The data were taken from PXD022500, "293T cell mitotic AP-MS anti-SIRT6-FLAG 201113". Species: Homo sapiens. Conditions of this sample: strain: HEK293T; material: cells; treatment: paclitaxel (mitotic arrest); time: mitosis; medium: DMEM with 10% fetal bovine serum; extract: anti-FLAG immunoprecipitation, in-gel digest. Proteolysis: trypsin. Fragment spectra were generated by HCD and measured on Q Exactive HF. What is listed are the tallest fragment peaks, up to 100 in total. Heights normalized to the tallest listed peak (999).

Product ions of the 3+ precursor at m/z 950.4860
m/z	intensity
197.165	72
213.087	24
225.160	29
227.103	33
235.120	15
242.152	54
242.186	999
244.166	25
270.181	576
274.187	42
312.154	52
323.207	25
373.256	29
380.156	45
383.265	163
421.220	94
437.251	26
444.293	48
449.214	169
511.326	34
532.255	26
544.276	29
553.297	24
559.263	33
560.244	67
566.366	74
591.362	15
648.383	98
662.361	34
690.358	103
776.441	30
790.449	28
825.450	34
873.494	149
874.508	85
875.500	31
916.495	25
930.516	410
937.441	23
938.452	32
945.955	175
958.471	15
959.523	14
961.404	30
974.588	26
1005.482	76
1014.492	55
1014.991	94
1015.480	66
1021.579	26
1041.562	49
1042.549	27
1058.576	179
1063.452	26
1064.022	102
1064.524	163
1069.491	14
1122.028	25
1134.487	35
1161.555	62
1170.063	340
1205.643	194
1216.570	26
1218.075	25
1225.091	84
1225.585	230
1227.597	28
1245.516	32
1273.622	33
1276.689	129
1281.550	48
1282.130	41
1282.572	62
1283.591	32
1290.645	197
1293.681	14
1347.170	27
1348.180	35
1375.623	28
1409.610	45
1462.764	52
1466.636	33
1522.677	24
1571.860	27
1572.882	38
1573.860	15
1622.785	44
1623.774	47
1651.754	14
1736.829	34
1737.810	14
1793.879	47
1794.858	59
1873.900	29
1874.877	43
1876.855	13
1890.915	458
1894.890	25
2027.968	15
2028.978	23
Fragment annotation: y2 at 274.187, y3 at 373.256, y4 at 444.293, y5 at 591.362, y6 at 648.383, y7 at 776.441, y8 at 873.494, y8++ at 437.251, y9 at 930.516, y10 at 1058.576, y11 at 1205.643, y12 at 1276.689, y13 at 1462.764, y14 at 1622.785, y15 at 1736.829, y17 at 1890.915, y17++ at 945.955, y18 at 2027.968, y18++ at 1014.492, y19++ at 1064.022, y21++ at 1170.063, y23++ at 1290.645, y24++ at 1347.170, b2 at 270.181, b3 at 383.265, b4 at 511.326, y17-NH3++ at 937.441, y21-NH3++ at 1161.555, y22-H2O++ at 1225.091, y22-NH3++ at 1225.585, y23-NH3++ at 1282.130, a2 at 242.186, internal PD at 213.087, internal HP at 235.120, internal LQ at 242.152, internal PDV at 312.154, internal PDVH at 449.214, y18++ isotope at 1014.991, y19++ isotope at 1064.524, y18 isotope at 2028.978
Sequence: (cam)-VILQPDVHPGNC(cam)WAFQGPQGFAVVR (confidence 0.85) / other (confidence 0.15)
Theoretical neutral mass: 2848.4231 Da
Explained intensity: 72%
Bonds covered: 21 of 24
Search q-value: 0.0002
Protein: SUN domain-containing protein 2 (SUN2, Q9UH99)
Protein positions: 590-614
Species: Homo sapiens
Observed mass: 2848.436 Da